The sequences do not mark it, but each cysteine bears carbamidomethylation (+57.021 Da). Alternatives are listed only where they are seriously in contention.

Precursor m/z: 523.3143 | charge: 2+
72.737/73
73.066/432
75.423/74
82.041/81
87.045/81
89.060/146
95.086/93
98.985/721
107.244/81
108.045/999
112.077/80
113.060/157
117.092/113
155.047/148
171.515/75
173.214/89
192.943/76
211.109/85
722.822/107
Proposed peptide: none found

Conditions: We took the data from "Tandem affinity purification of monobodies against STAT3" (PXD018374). The specimen is from Homo sapiens. The spectra were recorded on Q Exactive.